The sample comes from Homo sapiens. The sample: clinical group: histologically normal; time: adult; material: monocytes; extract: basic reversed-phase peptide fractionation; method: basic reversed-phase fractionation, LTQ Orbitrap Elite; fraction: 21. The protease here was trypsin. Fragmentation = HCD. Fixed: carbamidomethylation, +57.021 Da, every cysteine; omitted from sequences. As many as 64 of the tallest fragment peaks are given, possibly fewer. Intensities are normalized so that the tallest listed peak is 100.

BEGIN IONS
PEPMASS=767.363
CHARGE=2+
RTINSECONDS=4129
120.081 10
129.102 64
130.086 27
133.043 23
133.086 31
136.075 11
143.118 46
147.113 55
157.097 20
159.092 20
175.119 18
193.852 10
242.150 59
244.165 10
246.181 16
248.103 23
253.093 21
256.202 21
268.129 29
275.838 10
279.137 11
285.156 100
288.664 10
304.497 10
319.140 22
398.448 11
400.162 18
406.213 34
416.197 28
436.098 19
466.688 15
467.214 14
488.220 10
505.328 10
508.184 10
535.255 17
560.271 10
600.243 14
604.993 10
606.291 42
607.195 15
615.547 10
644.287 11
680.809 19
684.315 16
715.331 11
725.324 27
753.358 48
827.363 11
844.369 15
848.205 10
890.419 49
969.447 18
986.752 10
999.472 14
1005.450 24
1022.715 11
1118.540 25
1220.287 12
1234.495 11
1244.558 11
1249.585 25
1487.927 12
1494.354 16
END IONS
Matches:
1) [Carbamyl]-LQMLDHFAECVK | 0.99
Share of listed intensity explained: 51%; Cleavages seen: 11 of 11; Protein: HEAT repeat-containing protein 5B (HEATR5B, Q9P2D3); Residues the ladder does not order: none
Fragment annotation: 120.081 (imm(F)) | 129.102 (a1+) | 130.086 (y1-NH3+) | 133.043 (imm(C(cam))) | 147.113 (y1+) | 157.097 (b1+) | 246.181 (y2+) | 253.093 (internal DH) | 268.129 (b2-NH3+) | 285.156 (b2+) | 400.162 (internal DHF) | 406.213 (y3+) | 416.197 (b3+) | 488.220 (internal QMLD) | 508.184 (internal FAEC) | 535.255 (y4+) | 606.291 (y5+) | 680.809 (y11-NH3++) | 753.358 (y6+) | 890.419 (y7+) | 999.472 (b8+) | 1005.450 (y8+) | 1118.540 (y9+)